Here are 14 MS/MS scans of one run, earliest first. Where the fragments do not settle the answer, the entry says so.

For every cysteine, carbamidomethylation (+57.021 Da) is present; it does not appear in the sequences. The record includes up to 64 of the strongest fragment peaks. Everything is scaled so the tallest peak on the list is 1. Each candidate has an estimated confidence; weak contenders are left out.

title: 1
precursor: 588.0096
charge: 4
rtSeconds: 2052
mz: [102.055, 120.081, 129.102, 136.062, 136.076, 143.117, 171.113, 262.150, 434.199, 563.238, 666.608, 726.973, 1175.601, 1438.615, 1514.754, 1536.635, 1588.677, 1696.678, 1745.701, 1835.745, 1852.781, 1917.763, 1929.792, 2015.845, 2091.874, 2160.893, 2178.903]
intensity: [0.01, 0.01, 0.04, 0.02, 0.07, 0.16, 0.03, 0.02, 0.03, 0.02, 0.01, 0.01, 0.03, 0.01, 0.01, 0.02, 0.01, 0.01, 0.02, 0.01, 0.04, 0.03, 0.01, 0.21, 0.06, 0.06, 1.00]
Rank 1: GIYYRCPCERGLTCEGDRS - 90%
Intensity explained: 85%
Bond coverage: 7 of 18
Protein match: Colipase (Clps, Q9CQC2)
Labelled peaks: imm E at 102.055; imm Y at 136.076; a2 at 143.117; b2 at 171.113; y2 at 262.150; y4 at 434.199; y5 at 563.238; y17^3 at 726.973; y14 at 1696.678; y15-NH3 at 1835.745; y15 at 1852.781; y16 at 2015.845; y17-H2O at 2160.893; y17 at 2178.903

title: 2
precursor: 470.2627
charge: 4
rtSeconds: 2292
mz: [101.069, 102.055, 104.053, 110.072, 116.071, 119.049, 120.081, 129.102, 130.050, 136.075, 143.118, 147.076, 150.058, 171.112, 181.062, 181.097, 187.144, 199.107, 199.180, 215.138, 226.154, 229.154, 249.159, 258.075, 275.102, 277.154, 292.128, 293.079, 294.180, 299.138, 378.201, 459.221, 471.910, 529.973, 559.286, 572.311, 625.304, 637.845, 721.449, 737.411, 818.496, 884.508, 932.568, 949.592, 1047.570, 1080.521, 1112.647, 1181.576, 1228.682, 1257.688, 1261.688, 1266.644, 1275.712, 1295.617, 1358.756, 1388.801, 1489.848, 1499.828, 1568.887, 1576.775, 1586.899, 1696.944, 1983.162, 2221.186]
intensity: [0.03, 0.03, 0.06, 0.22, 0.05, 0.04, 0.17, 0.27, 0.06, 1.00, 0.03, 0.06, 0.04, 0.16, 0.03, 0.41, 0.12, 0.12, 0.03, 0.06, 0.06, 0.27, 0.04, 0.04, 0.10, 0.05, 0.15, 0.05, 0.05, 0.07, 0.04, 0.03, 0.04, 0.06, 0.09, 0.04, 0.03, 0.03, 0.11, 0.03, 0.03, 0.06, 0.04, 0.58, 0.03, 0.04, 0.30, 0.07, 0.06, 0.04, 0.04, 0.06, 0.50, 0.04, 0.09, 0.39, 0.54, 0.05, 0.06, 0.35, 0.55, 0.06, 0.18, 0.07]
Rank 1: YQPTIYYPKRPNKPL - 99%
Intensity explained: 67%
Bond coverage: 7 of 14
Protein match: NAD(P)H-hydrate epimerase (Naxe, Q8K4Z3)
Labelled peaks: imm Q at 101.069; imm Y at 136.075; int(PT-CO) at 171.112; int(PT-H2O) at 181.097; int(TI-CO) at 187.144; int(PT) at 199.107; int(TI) at 215.138; int(PK) at 226.154; y2 at 229.154; int(IY-CO) at 249.159; b2-NH3 at 275.102; int(IY) at 277.154; b2 at 292.128; int(TIY) at 378.201; int(PKRPNK) at 721.449; y8-NH3 at 932.568; y8 at 949.592; y9 at 1112.647; y10 at 1275.712; y11 at 1388.801; y12 at 1489.848; y13-H2O at 1568.887; y13 at 1586.899; y14-H2O at 1696.944

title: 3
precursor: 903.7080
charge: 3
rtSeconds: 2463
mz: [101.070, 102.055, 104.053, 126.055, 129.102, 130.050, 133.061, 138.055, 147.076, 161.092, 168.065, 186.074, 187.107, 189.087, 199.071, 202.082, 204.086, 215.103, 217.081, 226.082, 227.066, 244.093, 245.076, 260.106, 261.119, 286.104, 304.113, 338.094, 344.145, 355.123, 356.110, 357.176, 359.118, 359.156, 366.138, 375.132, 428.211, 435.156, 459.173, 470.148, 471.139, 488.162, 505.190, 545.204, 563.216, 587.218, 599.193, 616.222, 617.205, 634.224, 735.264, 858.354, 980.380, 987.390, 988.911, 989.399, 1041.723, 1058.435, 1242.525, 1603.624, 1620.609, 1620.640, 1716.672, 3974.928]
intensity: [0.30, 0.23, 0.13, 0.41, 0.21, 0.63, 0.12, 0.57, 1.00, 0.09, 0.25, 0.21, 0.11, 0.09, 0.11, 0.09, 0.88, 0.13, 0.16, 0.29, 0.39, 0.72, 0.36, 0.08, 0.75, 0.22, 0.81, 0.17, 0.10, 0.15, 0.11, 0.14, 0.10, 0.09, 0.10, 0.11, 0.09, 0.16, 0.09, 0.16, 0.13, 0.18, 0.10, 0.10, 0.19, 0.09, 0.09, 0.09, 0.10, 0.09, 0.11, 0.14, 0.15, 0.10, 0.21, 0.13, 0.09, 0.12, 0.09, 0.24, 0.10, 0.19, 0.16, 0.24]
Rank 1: TSDMQGDGEEQNKEALQDVEDENQ - 90%
Intensity explained: 62%
Bond coverage: 11 of 23
Protein match: 14-3-3 protein epsilon (Ywhae, P62259)
Labelled peaks: imm Q at 101.070; imm E at 102.055; imm M at 104.053; y1-NH3 at 130.050; y1 at 147.076; a2 at 161.092; int(DV-CO) at 187.107; b2 at 189.087; int(DV) at 215.103; int(ED-CO) at 217.081; int(ED-H2O) at 227.066; y2-NH3 at 244.093; int(ED) at 245.076; int(MQ) at 260.106; y2 at 261.119; b3-H2O at 286.104; b3 at 304.113; int(DVE) at 344.145; int(LQD) at 357.176; int(DEN) at 359.118; int(DMQ) at 375.132; int(ALQD) at 428.211; b4 at 435.156; int(DVED) at 459.173; y4-NH3 at 488.162; y4 at 505.190; b5-H2O at 545.204; b5 at 563.216; y5-H2O at 616.222; y5-NH3 at 617.205; y5 at 634.224; b7 at 735.264; b16-H2O^2 at 858.354; b18^2 at 988.911; b15-NH3 at 1603.624; b15 at 1620.640

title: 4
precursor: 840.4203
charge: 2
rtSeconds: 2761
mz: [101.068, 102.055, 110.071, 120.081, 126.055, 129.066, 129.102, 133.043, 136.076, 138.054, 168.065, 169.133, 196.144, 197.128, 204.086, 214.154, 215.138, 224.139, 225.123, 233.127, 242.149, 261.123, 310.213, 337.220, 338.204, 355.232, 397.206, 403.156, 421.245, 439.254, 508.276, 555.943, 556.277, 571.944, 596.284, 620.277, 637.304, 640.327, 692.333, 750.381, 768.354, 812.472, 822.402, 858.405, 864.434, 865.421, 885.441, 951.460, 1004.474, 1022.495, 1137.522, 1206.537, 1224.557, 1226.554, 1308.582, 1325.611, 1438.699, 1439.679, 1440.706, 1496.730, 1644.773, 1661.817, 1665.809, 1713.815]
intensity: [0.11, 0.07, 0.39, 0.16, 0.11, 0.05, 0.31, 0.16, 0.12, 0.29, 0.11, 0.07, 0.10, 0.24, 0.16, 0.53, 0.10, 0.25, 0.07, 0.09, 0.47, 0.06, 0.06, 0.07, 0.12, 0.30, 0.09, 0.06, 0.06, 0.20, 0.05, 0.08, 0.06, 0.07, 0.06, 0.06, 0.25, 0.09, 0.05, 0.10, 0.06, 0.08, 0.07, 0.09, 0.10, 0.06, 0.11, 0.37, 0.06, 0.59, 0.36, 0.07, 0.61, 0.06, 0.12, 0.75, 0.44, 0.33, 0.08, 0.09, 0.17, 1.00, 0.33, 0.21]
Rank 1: QLITSDASNIRNSNF - 99%
Intensity explained: 54%
Bond coverage: 9 of 14
Labelled peaks: imm F at 120.081; int(IT-H2O) at 197.128; a2 at 214.154; int(IT) at 215.138; b2-H2O at 224.139; b2-NH3 at 225.123; b2 at 242.149; b3-H2O at 337.220; b3-NH3 at 338.204; b3 at 355.232; b4-NH3 at 439.254; y5-NH3 at 620.277; y5 at 637.304; b6-H2O at 640.327; y6 at 750.381; y7 at 864.434; y8 at 951.460; y9-H2O at 1004.474; y9 at 1022.495; y10 at 1137.522; y11-H2O at 1206.537; y11 at 1224.557; y12-NH3 at 1308.582; y12 at 1325.611; y13 at 1438.699; b14-H2O at 1496.730

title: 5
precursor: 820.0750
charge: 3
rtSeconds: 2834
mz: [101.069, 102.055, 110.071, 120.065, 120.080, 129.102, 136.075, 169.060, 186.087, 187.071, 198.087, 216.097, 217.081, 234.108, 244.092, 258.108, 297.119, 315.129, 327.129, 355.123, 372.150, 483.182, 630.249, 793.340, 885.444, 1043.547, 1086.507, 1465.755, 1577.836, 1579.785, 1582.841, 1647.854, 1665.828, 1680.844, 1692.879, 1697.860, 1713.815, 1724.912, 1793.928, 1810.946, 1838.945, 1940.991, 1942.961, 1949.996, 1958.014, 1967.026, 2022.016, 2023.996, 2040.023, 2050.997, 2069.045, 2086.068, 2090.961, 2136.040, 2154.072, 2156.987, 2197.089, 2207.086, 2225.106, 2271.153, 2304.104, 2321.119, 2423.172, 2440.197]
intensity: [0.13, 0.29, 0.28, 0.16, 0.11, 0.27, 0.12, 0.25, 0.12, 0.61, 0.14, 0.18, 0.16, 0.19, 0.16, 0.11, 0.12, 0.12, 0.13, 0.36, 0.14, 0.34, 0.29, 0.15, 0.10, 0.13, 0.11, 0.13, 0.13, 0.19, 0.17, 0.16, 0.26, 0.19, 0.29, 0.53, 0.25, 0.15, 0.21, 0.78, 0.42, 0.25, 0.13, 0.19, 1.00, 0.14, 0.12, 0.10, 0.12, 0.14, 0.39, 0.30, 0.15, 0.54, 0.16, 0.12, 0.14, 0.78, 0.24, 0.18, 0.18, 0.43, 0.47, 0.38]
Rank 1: EGGEQFIDAAKIIRHPNYNANT - 99%
Intensity explained: 70%
Bond coverage: 13 of 21
Protein match: trypsin (Prss3b, Q9CPN9)
Labelled peaks: a1 at 102.055; imm H at 110.071; y1 at 120.065; imm F at 120.080; imm Y at 136.075; b2-H2O at 169.060; int(NA) at 186.087; b2 at 187.071; a3 at 216.097; y2-NH3 at 217.081; y2 at 234.108; b3 at 244.092; int(EQ) at 258.108; int(GEQ-H2O) at 297.119; int(GEQ) at 315.129; b4-H2O at 355.123; int(GGEQ) at 372.150; b5-H2O at 483.182; b6-H2O at 630.249; y7 at 793.340; y18^2 at 1043.547; y9 at 1086.507; y14 at 1582.841; b15-H2O at 1647.854; y15-NH3 at 1680.844; y15 at 1697.860; y16-NH3 at 1793.928; y16 at 1810.946; y17-NH3 at 1940.991; y17 at 1958.014; b18-H2O at 2022.016; b18 at 2040.023; y18-NH3 at 2069.045; y18 at 2086.068; b19-H2O at 2136.040; b19 at 2154.072; y19-H2O at 2197.089; b20-H2O at 2207.086; b20 at 2225.106; b21-H2O at 2321.119

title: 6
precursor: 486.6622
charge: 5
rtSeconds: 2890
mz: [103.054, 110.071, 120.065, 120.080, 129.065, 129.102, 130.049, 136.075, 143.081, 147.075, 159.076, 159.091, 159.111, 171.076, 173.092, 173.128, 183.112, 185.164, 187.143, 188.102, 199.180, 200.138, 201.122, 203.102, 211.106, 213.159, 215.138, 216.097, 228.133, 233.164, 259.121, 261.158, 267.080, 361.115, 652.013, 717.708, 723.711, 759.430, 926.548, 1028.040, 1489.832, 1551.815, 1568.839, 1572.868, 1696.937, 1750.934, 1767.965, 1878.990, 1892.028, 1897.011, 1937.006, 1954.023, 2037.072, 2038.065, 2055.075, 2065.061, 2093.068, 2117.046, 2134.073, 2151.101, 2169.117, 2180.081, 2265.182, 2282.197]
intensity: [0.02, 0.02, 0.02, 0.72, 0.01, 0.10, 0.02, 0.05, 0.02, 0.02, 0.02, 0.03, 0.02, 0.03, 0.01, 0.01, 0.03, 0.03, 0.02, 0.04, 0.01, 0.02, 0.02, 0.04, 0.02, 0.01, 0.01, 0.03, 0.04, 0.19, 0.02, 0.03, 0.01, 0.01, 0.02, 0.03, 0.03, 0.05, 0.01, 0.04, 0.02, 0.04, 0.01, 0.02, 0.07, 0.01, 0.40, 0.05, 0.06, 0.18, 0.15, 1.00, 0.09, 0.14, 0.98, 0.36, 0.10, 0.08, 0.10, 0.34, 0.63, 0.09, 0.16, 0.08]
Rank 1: FLNTGEAKNFARWRYRVSLT - 90%
Intensity explained: 83%
Bond coverage: 9 of 19
Protein match: Inactive pancreatic lipase-related protein 1 (Pnliprp1, Q5BKQ4)
Labelled peaks: y1 at 120.065; imm F at 120.080; imm Y at 136.075; int(TG) at 159.076; imm W at 159.091; int(SL-CO) at 173.128; int(SL-H2O) at 183.112; int(NT-CO) at 188.102; int(AK) at 200.138; int(SL) at 201.122; y2-H2O at 215.138; int(NT) at 216.097; int(LN) at 228.133; a2 at 233.164; b2 at 261.158; y16^3 at 652.013; y18^3 at 723.711; y17^2 at 1028.040; y12-NH3 at 1551.815; y12 at 1568.839; y13 at 1696.937; y14-NH3 at 1750.934; y14 at 1767.965; y15-H2O at 1878.990; y15 at 1897.011; y16-NH3 at 1937.006; y16 at 1954.023; y17-H2O at 2037.072; y17-NH3 at 2038.065; y17 at 2055.075; b17-NH3 at 2093.068; y18-H2O at 2151.101; y18 at 2169.117; b18-NH3 at 2180.081; y19-NH3 at 2265.182; y19 at 2282.197

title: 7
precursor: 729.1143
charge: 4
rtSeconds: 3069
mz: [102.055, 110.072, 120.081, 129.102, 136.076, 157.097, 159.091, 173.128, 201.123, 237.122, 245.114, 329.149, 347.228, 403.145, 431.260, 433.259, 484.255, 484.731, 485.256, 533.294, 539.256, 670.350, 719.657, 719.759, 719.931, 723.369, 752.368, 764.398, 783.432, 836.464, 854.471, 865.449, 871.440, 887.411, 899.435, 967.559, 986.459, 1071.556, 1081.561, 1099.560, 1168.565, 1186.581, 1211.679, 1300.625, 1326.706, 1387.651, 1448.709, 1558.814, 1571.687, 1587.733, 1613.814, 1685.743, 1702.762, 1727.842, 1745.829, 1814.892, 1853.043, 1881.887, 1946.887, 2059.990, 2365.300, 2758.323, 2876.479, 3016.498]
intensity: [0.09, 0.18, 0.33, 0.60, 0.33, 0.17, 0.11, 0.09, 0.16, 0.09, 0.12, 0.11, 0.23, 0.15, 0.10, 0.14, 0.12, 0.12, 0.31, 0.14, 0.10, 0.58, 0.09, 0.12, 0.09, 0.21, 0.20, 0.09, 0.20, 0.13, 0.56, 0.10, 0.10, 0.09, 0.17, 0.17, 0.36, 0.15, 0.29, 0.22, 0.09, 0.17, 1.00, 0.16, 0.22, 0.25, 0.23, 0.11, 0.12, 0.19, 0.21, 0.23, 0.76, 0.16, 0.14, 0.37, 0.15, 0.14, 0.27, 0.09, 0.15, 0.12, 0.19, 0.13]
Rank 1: QISNINFYNNEFSMPFLKDLLQHT - 60%
Labelled peaks: y1-H2O at 102.055; imm H at 110.072; imm F at 120.081; imm Y at 136.076; b6 at 670.350; y7-H2O at 836.464; y7 at 854.471; y8 at 967.559; y10 at 1211.679; y13-H2O at 1558.814; b13 at 1571.687; b14-NH3 at 1685.743; b14 at 1702.762; b16 at 1946.887; b17 at 2059.990

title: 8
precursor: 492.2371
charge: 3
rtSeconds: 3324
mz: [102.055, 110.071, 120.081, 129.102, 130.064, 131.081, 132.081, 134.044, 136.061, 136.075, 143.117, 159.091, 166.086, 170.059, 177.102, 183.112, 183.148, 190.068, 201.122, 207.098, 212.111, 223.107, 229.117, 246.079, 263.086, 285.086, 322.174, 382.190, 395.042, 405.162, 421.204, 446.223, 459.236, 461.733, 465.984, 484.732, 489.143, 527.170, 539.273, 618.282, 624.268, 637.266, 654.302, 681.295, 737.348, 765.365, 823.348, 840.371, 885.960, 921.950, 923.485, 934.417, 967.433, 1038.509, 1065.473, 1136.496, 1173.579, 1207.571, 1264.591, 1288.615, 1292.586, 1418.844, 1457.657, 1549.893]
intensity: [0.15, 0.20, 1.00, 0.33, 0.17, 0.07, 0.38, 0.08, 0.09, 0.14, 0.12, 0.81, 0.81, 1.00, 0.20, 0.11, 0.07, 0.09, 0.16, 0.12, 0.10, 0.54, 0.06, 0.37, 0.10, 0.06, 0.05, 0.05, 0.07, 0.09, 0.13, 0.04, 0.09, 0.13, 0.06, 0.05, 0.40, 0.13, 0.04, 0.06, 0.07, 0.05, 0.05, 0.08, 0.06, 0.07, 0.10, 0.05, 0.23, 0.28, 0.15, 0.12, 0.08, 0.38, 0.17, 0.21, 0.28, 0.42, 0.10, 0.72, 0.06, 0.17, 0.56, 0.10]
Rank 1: WDARMYKMAVGF - 99%
Intensity explained: 38%
Bond coverage: 6 of 11
Labelled peaks: imm F at 120.081; imm Y at 136.075; imm W at 159.091; y1 at 166.086; y2 at 223.107; y3 at 322.174; b10-NH3^2 at 618.282; b6 at 823.348; b7-NH3 at 934.417; b8-NH3 at 1065.473; b9-NH3 at 1136.496; y10 at 1173.579; y11 at 1288.615; b11-NH3 at 1292.586

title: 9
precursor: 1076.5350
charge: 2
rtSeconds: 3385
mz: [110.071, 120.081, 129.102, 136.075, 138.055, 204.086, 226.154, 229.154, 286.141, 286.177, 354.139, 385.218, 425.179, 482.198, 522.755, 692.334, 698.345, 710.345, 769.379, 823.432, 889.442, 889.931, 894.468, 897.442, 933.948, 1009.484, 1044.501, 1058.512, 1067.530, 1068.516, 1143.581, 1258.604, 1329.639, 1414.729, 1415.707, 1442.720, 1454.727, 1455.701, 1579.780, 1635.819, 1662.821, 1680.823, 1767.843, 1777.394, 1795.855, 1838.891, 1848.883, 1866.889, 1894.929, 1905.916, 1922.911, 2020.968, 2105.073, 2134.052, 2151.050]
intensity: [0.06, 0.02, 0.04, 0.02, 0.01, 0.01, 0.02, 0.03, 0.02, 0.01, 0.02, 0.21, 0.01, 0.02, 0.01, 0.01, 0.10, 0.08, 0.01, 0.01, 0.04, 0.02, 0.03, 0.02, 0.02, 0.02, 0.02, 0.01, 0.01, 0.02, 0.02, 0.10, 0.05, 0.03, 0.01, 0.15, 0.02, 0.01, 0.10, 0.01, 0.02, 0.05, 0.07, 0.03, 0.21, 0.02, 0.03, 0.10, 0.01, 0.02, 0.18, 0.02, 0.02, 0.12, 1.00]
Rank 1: RLDPTDAQFVDAIHTDAGPI - 99%
Intensity explained: 52%
Bond coverage: 15 of 19
Protein match: Pancreatic triacylglycerol lipase (Pnlip, Q6P8U6)
Labelled peaks: imm H at 110.071; imm F at 120.081; y2 at 229.154; int(VDA) at 286.141; y3 at 286.177; int(HTD) at 354.139; b3 at 385.218; int(HTDA) at 425.179; y7-H2O at 692.334; b6 at 698.345; y7 at 710.345; b7 at 769.379; y8 at 823.432; y9 at 894.468; b8 at 897.442; b17^2 at 933.948; y10 at 1009.484; b9 at 1044.501; precursor-H2O^2 at 1067.530; b10 at 1143.581; b11 at 1258.604; b12 at 1329.639; a13 at 1414.729; b13 at 1442.720; y14 at 1454.727; b14 at 1579.780; b15-H2O at 1662.821; b15 at 1680.823; y17 at 1767.843; b16 at 1795.855; a17 at 1838.891; b17-H2O at 1848.883; b17 at 1866.889; b18-H2O at 1905.916; b19 at 2020.968

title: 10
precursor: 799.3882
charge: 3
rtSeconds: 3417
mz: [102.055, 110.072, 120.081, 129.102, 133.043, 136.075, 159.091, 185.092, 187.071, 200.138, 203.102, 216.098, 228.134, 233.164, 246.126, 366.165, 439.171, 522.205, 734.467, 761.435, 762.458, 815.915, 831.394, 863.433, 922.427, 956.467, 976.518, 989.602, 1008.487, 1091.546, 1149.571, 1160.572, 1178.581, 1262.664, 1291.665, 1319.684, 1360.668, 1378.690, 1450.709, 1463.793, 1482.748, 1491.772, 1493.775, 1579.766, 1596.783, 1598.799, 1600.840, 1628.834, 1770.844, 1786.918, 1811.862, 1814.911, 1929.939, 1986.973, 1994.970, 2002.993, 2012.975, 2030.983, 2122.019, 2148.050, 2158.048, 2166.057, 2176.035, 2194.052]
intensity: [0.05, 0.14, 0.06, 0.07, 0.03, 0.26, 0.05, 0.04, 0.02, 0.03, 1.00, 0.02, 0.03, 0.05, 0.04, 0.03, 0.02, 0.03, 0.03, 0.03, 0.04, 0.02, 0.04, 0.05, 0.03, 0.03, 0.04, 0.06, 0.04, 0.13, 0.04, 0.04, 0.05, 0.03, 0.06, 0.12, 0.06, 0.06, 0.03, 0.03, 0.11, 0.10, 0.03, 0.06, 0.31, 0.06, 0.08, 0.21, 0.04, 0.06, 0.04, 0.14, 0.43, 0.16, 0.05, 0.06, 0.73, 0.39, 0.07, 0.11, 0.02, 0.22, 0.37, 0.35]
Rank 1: FISGRSGSAIDSISLHWDTYPS - 99%
Intensity explained: 73%
Bond coverage: 12 of 21
Protein match: Zymogen granule membrane protein 16 (Zg16, Q8K0C5)
Labelled peaks: imm H at 110.072; imm F at 120.081; imm Y at 136.075; imm W at 159.091; y2-H2O at 185.092; y2 at 203.102; int(GSA) at 216.098; a2 at 233.164; y3 at 366.165; int(HWD) at 439.171; b9 at 863.433; b18-H2O^2 at 956.467; b10 at 976.518; b11 at 1091.546; b12-H2O at 1160.572; b12 at 1178.581; b13 at 1291.665; b14 at 1378.690; b15 at 1491.772; a16 at 1600.840; b16 at 1628.834; a17 at 1786.918; b17 at 1814.911; b18 at 1929.939; a19 at 2002.993; b19-H2O at 2012.975; b19 at 2030.983; a20 at 2166.057; b20-H2O at 2176.035; b20 at 2194.052

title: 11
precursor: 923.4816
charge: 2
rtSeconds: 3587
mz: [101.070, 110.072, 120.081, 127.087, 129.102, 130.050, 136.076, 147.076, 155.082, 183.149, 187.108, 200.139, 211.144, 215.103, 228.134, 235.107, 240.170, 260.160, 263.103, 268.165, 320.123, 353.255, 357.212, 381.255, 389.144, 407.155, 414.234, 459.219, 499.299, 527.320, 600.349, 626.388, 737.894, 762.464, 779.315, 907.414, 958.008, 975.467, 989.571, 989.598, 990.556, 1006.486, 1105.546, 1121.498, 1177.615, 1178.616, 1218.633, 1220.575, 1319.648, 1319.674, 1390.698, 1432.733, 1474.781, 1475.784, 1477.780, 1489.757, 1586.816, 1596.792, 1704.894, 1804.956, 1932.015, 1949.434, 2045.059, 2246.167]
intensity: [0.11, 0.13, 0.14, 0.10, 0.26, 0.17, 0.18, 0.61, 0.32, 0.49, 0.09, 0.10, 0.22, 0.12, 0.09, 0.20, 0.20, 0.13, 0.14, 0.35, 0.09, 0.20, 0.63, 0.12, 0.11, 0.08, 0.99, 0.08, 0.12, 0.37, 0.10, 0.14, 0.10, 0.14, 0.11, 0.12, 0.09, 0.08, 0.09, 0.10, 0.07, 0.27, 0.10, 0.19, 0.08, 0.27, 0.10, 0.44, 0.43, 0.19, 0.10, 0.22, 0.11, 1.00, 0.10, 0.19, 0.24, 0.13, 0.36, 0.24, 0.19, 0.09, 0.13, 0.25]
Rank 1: DVGSYQEKVDVVLGPIQ - 99%
Intensity explained: 53%
Bond coverage: 11 of 16
Protein match: Scavenger receptor cysteine-rich domain-containing protein DMBT1 (Dmbt1, Q60997)
Labelled peaks: imm Q at 101.070; int(GP-CO) at 127.087; y1-NH3 at 130.050; imm Y at 136.076; y1 at 147.076; int(GP) at 155.082; int(PI-CO) at 183.149; a2 at 187.108; int(PI) at 211.144; b2 at 215.103; y2 at 260.160; int(LGP) at 268.165; y3 at 357.212; y4 at 414.234; y5 at 527.320; y6 at 626.388; b7 at 779.315; b8 at 907.414; b9 at 1006.486; b10 at 1121.498; b11 at 1220.575; b12 at 1319.648; b13 at 1432.733; b14 at 1489.757; b15 at 1586.816

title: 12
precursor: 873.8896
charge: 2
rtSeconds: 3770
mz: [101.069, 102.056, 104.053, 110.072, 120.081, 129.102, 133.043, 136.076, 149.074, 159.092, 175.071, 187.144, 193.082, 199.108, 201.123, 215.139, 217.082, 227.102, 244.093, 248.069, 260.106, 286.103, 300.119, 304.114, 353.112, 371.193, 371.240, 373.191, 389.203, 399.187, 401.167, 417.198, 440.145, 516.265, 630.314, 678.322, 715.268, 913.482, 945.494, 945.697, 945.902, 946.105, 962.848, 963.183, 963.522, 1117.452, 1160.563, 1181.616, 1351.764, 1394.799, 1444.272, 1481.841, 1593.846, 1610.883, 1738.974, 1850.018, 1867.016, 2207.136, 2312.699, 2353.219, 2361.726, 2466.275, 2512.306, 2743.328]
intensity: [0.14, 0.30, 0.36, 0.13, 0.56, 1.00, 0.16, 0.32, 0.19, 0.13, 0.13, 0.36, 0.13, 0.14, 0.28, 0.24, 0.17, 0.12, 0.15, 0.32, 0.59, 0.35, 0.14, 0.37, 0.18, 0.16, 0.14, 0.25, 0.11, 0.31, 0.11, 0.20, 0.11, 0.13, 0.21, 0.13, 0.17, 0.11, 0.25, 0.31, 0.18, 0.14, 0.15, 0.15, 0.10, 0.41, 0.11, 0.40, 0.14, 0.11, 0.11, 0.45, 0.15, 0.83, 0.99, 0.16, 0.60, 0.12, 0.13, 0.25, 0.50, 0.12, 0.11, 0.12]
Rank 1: TDSIVNPTGFAGFSCSS - 99%
Intensity explained: 24%
Bond coverage: 10 of 16
Protein match: Pancreatic triacylglycerol lipase (Pnlip, Q6P8U6)
Labelled peaks: imm F at 120.081; imm C(cam) at 133.043; y2-H2O at 175.071; y2 at 193.082; b2 at 217.082; b3-H2O at 286.103; b3 at 304.114; y3 at 353.112; a4 at 389.203; b4-H2O at 399.187; b4 at 417.198; y4 at 440.145; b5 at 516.265; b6 at 630.314; y7 at 715.268; y11 at 1117.452; b12 at 1160.563

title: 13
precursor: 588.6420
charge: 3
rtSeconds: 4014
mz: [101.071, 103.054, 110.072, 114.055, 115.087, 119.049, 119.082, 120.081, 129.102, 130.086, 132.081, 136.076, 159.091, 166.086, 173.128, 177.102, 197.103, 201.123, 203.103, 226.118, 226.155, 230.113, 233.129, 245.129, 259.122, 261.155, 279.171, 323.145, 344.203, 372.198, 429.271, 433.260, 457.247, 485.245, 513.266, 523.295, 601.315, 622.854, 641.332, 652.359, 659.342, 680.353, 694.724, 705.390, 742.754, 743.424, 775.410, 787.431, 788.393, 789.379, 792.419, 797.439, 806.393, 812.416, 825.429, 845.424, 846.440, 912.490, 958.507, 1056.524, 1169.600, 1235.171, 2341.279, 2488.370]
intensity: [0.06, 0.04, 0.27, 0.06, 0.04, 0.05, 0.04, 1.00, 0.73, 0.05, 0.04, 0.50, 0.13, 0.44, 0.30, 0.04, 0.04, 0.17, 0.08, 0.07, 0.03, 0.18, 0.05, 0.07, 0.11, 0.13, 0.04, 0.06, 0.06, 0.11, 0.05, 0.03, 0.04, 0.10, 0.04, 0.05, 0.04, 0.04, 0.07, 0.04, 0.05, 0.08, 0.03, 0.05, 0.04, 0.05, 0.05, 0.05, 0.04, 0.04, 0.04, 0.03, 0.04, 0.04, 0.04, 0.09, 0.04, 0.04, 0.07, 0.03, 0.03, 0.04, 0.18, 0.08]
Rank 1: SLTQTQFLANHPFLF - 99%
Intensity explained: 42%
Bond coverage: 7 of 14
Protein match: Serpin I2 (Serpini2, Q9JK88)
Labelled peaks: imm Q at 101.071; imm H at 110.072; imm F at 120.081; y1 at 166.086; a2 at 173.128; b2 at 201.123; y2 at 279.171; int(ANH) at 323.145; b5-H2O at 513.266; y4 at 523.295; b6-H2O at 641.332; b6 at 659.342; b7-H2O at 788.393; b7-NH3 at 789.379; b7 at 806.393; y7 at 845.424; y8 at 958.507

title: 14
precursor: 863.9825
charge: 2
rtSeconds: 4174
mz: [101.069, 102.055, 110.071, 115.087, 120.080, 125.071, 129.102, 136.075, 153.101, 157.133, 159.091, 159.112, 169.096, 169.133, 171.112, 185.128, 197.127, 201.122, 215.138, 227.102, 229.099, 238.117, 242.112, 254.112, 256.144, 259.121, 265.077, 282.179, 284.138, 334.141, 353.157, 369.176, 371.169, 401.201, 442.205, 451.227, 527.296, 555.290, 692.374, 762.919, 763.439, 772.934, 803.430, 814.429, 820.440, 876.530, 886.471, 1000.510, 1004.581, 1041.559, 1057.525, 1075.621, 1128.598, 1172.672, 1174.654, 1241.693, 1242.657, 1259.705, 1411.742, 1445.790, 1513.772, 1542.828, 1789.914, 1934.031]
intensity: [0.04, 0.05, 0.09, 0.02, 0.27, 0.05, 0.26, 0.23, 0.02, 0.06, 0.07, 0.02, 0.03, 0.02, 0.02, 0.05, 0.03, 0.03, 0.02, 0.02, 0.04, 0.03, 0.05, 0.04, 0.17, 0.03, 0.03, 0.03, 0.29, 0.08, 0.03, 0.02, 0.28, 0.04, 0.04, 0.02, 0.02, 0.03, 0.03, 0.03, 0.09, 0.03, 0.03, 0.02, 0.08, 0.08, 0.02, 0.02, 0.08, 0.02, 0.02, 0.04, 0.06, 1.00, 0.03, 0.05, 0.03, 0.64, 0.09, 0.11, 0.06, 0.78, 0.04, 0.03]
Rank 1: ALPWSPAQINTRFLL - 99%
Intensity explained: 70%
Bond coverage: 8 of 14
Labelled peaks: imm Q at 101.069; imm F at 120.080; a2 at 157.133; imm W at 159.091; int(PA) at 169.096; b2 at 185.128; int(PW-CO) at 256.144; b3 at 282.179; int(PW) at 284.138; int(PWS-H2O) at 353.157; int(PWS) at 371.169; int(WSPA) at 442.205; a5 at 527.296; b5 at 555.290; y13-H2O^2 at 762.919; y6 at 763.439; y7 at 876.530; y8 at 1004.581; y9 at 1075.621; y10 at 1172.672; y11-H2O at 1241.693; y11 at 1259.705; y12 at 1445.790; y13 at 1542.828

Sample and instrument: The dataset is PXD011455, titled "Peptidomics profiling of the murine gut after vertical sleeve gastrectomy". The sample derives from Mus musculus. Experimental condition: extract: 80% acetonitrile supernatant, HLB solid phase extraction, reduced and alkylated peptides. The workflow contained no protease digestion step. For these measurements the instrument was Q Exactive.